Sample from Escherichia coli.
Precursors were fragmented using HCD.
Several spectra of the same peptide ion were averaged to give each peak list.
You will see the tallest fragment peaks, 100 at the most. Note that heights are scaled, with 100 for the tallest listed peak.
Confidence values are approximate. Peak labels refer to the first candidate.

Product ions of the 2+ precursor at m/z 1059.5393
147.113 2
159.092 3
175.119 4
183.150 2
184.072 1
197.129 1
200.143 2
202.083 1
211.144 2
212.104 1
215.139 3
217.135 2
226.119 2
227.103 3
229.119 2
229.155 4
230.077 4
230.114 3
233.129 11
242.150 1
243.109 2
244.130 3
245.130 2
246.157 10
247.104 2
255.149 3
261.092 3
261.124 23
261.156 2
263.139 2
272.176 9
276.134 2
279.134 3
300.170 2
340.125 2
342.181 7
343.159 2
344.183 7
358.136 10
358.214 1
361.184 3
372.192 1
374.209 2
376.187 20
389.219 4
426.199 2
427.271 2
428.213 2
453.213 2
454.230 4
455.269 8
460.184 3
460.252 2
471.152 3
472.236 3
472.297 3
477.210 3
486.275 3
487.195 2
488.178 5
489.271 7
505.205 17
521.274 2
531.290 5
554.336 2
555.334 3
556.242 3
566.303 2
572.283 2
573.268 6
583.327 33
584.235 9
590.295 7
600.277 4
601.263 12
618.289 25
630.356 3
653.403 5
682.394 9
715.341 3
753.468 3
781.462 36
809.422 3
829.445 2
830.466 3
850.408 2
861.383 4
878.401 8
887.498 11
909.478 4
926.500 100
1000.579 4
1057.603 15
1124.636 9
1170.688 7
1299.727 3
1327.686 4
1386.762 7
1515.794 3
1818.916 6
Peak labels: y1 +R at 175.119 | y2 +A at 246.157 | y3 +D at 361.184 | y4 +V at 460.252 | y5 +A at 531.290 | y6 +V at 630.356 | y8 +TV at 830.466 | y9 +G at 887.498 | y10 +L at 1000.579 | y11 +G at 1057.603 | y12 +L at 1170.688 | y13 +E at 1299.727 | y14 +S at 1386.762 | y15 +E at 1515.794 | y18 +SDT at 1818.916 | b2 +WI at 300.170 | a2 at 272.176 | immonium W at 159.092
ID: WISDTESELGLGTVVAVDAR
Estimated probability: 99%
Other candidates: nothing close
Formula: C92H148N24O33 | Matched intensity: 16% | Backbone bonds with an ion: 15 of 19 | Protein match: RNA polymerase-associated protein RapA (rapA, P60240) | Residues the ladder does not order: W1-I2, S3-T5, T13-V14